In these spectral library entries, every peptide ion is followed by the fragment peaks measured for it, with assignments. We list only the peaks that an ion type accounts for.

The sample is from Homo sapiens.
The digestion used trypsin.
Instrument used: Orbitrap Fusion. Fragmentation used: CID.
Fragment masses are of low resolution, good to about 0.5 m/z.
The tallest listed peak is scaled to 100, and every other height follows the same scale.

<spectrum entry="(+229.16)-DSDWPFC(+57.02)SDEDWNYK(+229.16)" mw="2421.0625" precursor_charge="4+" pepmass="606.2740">
<peak_list>
<p peak_mz="327.34" rel="13.6" annotation="y3++"/>
<p peak_mz="376.27" rel="90.6" annotation="y1"/>
<p peak_mz="377.23" rel="14.8" annotation="y1 iso1"/>
<p peak_mz="415.79" rel="50.5" annotation="b5++"/>
<p peak_mz="420.24" rel="6.9" annotation="y4++"/>
<p peak_mz="519.35" rel="9.5" annotation="a3"/>
<p peak_mz="539.36" rel="39.3" annotation="y2"/>
<p peak_mz="540.32" rel="12.1" annotation="y2 iso1"/>
<p peak_mz="547.17" rel="15.1" annotation="b3"/>
<p peak_mz="569.38" rel="23.5" annotation="b7++"/>
<p peak_mz="600.05" rel="10.7" annotation="y7++"/>
<p peak_mz="643.72" rel="19.6" annotation="y8++"/>
<p peak_mz="653.32" rel="12.6" annotation="y3"/>
<p peak_mz="723.43" rel="53.8" annotation="y9++"/>
<p peak_mz="733.28" rel="100.0" annotation="b4"/>
<p peak_mz="734.26" rel="35.1" annotation="b4 iso1"/>
<p peak_mz="792.45" rel="12.6" annotation="b11++"/>
<p peak_mz="797.08" rel="26.5" annotation="y10++"/>
<p peak_mz="836.51" rel="7.8" annotation="y11-H2O++"/>
<p peak_mz="845.54" rel="38.3" annotation="y11++"/>
<p peak_mz="885.52" rel="11.2" annotation="b12++"/>
<p peak_mz="942.60" rel="9.5" annotation="b13++"/>
<p peak_mz="977.36" rel="11.0" annotation="b6"/>
</peak_list>
</spectrum>
Confidence: almost certain, 99%

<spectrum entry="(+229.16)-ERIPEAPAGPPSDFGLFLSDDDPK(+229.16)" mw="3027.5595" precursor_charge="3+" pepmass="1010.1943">
<peak_list>
<p peak_mz="376.24" rel="3.6" annotation="y1"/>
<p peak_mz="473.31" rel="43.7" annotation="y2"/>
<p peak_mz="474.32" rel="6.3" annotation="y2 iso1"/>
<p peak_mz="515.18" rel="3.1" annotation="b2"/>
<p peak_mz="588.25" rel="3.5" annotation="y3"/>
<p peak_mz="703.33" rel="3.0" annotation="y4"/>
<p peak_mz="773.78" rel="24.5" annotation="b13++"/>
<p peak_mz="818.38" rel="2.3" annotation="y5"/>
<p peak_mz="854.41" rel="5.4" annotation="b5"/>
<p peak_mz="876.07" rel="6.5" annotation="b15++"/>
<p peak_mz="905.33" rel="8.2" annotation="y6"/>
<p peak_mz="906.35" rel="2.7" annotation="y6 iso1"/>
<p peak_mz="932.66" rel="13.7" annotation="b16++"/>
<p peak_mz="940.12" rel="5.4" annotation="y15++"/>
<p peak_mz="1062.86" rel="17.5" annotation="b18++"/>
<p peak_mz="1088.12" rel="2.3" annotation="y19++"/>
<p peak_mz="1106.25" rel="4.3" annotation="b19++"/>
<p peak_mz="1150.60" rel="5.3" annotation="b9"/>
<p peak_mz="1151.58" rel="2.4" annotation="b9 iso1"/>
<p peak_mz="1163.85" rel="15.9" annotation="b20++"/>
<p peak_mz="1221.44" rel="17.0" annotation="b21++"/>
<p peak_mz="1278.84" rel="100.0" annotation="b22++"/>
<p peak_mz="1482.70" rel="7.5" annotation="y11"/>
<p peak_mz="1483.73" rel="5.9" annotation="y11 iso1"/>
<p peak_mz="1546.84" rel="2.3" annotation="b13"/>
</peak_list>
</spectrum>
Confidence: almost certain, 99%

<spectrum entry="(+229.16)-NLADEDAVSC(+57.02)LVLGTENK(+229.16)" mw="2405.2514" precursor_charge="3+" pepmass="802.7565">
<peak_list>
<p peak_mz="376.20" rel="100.0" annotation="y1"/>
<p peak_mz="473.28" rel="18.2" annotation="y2-NH3"/>
<p peak_mz="490.23" rel="59.7" annotation="y2"/>
<p peak_mz="619.31" rel="26.4" annotation="y3"/>
<p peak_mz="709.82" rel="42.9" annotation="b11++"/>
<p peak_mz="720.36" rel="22.6" annotation="y4"/>
<p peak_mz="758.77" rel="66.0" annotation="b12++"/>
<p peak_mz="772.52" rel="17.1" annotation="b5"/>
<p peak_mz="777.36" rel="79.5" annotation="y5"/>
<p peak_mz="778.35" rel="30.7" annotation="y5 iso1"/>
<p peak_mz="815.57" rel="58.8" annotation="b13++"/>
<p peak_mz="844.09" rel="44.3" annotation="b14++"/>
<p peak_mz="872.36" rel="18.9" annotation="y6-H2O"/>
<p peak_mz="890.35" rel="22.4" annotation="y6"/>
<p peak_mz="894.75" rel="32.0" annotation="b15++"/>
<p peak_mz="1016.50" rel="81.0" annotation="b17++"/>
<p peak_mz="1057.51" rel="39.1" annotation="b8"/>
<p peak_mz="1058.43" rel="18.9" annotation="b8 iso1"/>
</peak_list>
</spectrum>
Confidence: almost certain, 99%